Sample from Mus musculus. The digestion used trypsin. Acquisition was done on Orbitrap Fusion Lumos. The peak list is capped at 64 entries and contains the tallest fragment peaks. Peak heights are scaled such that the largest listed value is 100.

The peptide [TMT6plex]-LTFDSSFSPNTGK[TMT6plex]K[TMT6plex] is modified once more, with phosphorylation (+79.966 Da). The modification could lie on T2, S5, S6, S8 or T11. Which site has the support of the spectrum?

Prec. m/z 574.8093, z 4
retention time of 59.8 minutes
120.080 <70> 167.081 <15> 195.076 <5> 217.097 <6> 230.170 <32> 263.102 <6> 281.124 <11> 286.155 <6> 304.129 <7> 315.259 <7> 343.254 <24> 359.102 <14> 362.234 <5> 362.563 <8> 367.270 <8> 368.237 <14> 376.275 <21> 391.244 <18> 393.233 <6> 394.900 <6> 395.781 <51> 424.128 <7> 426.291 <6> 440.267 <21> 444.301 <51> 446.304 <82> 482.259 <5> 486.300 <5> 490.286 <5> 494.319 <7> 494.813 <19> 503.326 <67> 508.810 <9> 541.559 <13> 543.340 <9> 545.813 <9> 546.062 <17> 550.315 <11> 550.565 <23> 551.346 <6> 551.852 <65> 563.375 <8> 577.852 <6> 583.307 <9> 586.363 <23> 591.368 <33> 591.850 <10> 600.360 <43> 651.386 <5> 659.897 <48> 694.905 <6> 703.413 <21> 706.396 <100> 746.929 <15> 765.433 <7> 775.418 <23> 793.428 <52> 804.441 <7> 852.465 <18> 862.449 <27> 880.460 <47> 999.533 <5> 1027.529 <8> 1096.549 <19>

Compatible with b(6) at 880.460 and b(7) at 1027.529: S8. Not compatible: S6. b(5) at 793.428, b(6) at 880.460 and b(7) at 1027.529: consistent with S8, not with S5. A modification at S8 accounts for y(4)(2+) at 446.304, y(5)(2+) at 503.326 and y(6)(2+) at 551.852, whereas one at T11 does not. The modified site is S8, giving [TMT6plex]-LTFDSSFS[Phospho]PNTGK[TMT6plex]K[TMT6plex].

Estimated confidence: firm
Annotation:
706.396 → b(4)
446.304 → y(4)(2+)
120.080 → Imm-F
503.326 → y(5)(2+)
551.852 → y(6)(2+)
793.428 → b(5)
395.781 → y(3)(2+)
444.301 → b(2)
659.897 → y(8)-98(2+)
880.460 → b(6)
591.368 → b(3)
230.170 → intact tag
862.449 → b(6)-18
343.254 → b(1)
586.363 → y(7)-98(2+)
775.418 → b(5)-18
550.565 → p-98(4+) M+1
376.275 → y(1)
703.413 → y(9)-98(2+)
1096.549 → b(8)-98
494.813 → y(5)-17(2+)
852.465 → a(6)
746.929 → y(10)-98(2+)
368.237 → y(6)(3+)
550.315 → p-98(4+)
543.340 → y(6)-17(2+)
1027.529 → b(7)
563.375 → a(3)
367.270 → y(2)(2+)
765.433 → a(5)
494.319 → y(5)-18(2+)
804.441 → y(11)-98(2+)
315.259 → a(1)
263.102 → int(FD)
426.291 → b(2)-18
999.533 → a(7)